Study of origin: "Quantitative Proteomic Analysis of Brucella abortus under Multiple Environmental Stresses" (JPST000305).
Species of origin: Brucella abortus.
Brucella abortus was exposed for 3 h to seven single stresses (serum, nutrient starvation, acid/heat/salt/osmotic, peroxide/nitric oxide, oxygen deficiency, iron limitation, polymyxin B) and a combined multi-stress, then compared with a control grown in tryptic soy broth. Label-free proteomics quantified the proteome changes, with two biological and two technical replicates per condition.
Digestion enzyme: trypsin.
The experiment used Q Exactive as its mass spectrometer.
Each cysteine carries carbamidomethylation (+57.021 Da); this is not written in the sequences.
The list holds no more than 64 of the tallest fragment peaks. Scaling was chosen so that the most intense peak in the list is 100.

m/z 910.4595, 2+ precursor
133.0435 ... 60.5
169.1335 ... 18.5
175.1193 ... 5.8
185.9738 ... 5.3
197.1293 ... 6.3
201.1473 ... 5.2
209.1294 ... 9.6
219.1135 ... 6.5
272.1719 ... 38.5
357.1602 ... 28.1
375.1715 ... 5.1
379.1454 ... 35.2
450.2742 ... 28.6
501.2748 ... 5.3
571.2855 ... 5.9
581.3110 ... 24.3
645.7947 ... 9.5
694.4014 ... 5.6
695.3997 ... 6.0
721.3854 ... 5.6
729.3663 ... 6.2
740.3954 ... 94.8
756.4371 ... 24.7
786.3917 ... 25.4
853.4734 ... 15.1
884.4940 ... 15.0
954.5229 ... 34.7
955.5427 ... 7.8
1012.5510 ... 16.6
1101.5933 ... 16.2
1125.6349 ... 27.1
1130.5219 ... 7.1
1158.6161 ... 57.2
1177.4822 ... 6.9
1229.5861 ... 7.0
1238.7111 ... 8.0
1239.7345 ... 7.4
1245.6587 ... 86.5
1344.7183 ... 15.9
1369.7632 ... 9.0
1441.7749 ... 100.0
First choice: FACPVSGFTIPEIEPR 0.99
Mods: only the fixed ones; Chemical formula: C83H126N20O24S; Mass error: +3.8 ppm; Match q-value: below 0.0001; Protein match: UvrABC system protein A (uvrA, P0C0Z2); Taxon: Brucella abortus; Observed mass: 1818.904 Da
Matched peaks:
175.1193,y1
272.1719,y2
740.3954,y6
853.4734,y7
954.5229,y8
1101.5933,y9
1158.6161,y10
1245.6587,y11
1344.7183,y12
1441.7749,y13
721.3854,y13++
219.1135,b2
379.1454,b3
169.1335,int(PV-CO)
197.1293,int(PV)
357.1602,int(CPV)
133.0435,imm(C(cam))